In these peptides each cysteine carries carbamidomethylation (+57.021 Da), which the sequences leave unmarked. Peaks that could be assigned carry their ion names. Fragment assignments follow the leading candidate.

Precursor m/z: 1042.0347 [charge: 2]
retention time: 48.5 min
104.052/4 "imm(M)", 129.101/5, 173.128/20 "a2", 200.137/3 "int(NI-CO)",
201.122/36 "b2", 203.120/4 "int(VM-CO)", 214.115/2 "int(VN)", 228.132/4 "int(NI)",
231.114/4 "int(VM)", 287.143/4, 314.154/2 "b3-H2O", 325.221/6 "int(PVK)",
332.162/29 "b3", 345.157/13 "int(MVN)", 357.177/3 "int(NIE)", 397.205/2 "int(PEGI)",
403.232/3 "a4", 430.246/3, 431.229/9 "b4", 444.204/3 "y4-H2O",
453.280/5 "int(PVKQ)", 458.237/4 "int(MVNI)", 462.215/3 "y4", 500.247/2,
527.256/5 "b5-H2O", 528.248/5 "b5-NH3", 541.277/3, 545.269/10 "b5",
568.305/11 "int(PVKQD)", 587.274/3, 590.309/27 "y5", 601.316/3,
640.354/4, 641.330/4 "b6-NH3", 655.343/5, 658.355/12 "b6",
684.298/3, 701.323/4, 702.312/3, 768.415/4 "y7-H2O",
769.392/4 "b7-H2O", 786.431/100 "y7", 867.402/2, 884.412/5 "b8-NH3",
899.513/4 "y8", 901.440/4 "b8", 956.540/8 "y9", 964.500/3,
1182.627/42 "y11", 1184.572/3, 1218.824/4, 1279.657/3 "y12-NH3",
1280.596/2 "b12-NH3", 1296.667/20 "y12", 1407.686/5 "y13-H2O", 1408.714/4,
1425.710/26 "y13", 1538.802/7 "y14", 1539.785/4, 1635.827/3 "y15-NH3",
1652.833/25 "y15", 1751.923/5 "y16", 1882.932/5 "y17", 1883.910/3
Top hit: TVMVNIENPEGIPVKQDSL
How sure: almost certain, 99%
Other possibilities: none close
Mass error: -5.7 ppm
Neutral mass: 2082.055 Da

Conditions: The sample comes from Homo sapiens. Precursor fragmentation: HCD.